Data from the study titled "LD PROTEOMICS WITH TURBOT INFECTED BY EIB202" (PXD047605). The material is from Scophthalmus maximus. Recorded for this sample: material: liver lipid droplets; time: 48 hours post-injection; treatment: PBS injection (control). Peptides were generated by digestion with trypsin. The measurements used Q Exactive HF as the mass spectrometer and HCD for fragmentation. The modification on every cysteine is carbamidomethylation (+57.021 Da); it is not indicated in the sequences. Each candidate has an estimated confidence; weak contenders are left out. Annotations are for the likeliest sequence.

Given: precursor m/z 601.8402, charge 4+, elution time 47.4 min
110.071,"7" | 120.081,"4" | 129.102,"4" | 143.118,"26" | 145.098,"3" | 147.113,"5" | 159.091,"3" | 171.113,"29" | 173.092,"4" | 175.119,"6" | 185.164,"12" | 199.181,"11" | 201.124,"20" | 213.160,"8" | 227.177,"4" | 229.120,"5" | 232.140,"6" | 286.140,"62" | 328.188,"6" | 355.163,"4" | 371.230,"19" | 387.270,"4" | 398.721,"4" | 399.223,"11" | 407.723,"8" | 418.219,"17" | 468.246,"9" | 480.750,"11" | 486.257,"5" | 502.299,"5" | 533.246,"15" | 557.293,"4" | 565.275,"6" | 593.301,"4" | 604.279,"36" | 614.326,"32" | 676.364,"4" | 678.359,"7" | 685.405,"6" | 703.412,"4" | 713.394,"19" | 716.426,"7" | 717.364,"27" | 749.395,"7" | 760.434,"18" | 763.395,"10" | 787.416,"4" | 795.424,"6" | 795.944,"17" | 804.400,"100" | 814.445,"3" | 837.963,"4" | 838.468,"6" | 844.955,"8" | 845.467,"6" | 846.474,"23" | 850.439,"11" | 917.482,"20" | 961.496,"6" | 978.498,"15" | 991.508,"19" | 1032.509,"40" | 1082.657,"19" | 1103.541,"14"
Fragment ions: y1 +R = 175.119; y3 +VI = 387.270; y4 +D = 502.299; y6 +LT = 716.426; y10 = 1082.657; y13++ +SVH = 703.412; y14++ +N = 760.434; y15++ +A = 795.944; y16++ +T = 846.474; b6 = 614.326; b7 +V = 713.394; b8 +T = 814.445; b8++ = 407.723; b16++ = 795.424; b17++ +V = 844.955; y16-NH3++ = 837.963; b8-H2O++ = 398.721; int. DVI = 328.188; imm H = 110.071; y16-NH3++ isotope = 838.468
Likeliest peptide: RLEGTGVTANSVHPGIVLTDVIR (0.99)
PTMs: none; Precursor mass error: +3.4 ppm; Bond coverage: 11 of 22; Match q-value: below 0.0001; Measured neutral mass: 2403.332 Da
Probably mixed in: LIQTALDAFGR (2+), giving b2 = 227.177; y2 = 232.140; y5 = 565.275; y6 = 678.359; y7 = 749.395; y8 = 850.439; y9 = 978.498